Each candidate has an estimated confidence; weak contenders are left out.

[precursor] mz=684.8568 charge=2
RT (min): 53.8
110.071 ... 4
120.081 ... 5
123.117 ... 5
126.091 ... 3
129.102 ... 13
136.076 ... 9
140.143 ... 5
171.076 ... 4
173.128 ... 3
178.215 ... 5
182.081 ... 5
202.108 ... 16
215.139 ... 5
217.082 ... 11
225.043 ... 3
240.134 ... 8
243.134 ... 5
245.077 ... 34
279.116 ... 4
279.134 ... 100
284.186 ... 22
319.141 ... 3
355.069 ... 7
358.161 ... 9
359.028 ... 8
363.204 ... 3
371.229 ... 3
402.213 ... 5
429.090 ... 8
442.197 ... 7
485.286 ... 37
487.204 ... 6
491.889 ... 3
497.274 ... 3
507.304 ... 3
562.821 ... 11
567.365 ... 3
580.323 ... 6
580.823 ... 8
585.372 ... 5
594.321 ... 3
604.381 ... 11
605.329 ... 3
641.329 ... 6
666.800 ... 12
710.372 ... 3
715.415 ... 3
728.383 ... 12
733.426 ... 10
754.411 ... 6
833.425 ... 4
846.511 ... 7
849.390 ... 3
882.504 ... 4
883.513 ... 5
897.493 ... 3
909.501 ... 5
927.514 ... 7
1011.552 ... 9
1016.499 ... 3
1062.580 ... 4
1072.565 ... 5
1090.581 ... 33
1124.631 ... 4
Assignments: 136.076 -> immonium Y, 182.081 -> y1, 215.139 -> internal-EI-CO, 217.082 -> a2, 243.134 -> internal-EI, 245.077 -> b2, 279.134 -> y2, 358.161 -> b3, 363.204 -> internal-KAY, 371.229 -> internal-IEK, 442.197 -> y3, 487.204 -> b4, 497.274 -> y8-H2O++, 562.821 -> y9++, 594.321 -> b10++, 641.329 -> y5, 710.372 -> b6-H2O, 728.383 -> b6, 754.411 -> y6, 882.504 -> y7, 883.513 -> y7 isotope, 909.501 -> b8-H2O, 927.514 -> b8, 1011.552 -> y8, 1062.580 -> a9, 1072.565 -> b9-H2O, 1090.581 -> b9, 1124.631 -> y9
ID: DEIEKIKAYPY (near certain)
Monoisotopic mass: 1367.6973 Da | Bond coverage: 8 of 10 | Protein match: Large ribosomal subunit protein uL1m (MRPL1, Q9BYD6) | Residues: 67-77 | Protein's organism: Homo sapiens

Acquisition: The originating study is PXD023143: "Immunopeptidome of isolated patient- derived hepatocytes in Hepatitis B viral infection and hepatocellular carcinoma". Organism(s): Homo sapiens. The sample: extract: HLA-I bound peptides (immunoprecipitation). The peptides were not produced by a protease digestion step. How were the spectra acquired? On Orbitrap Fusion Lumos, using HCD.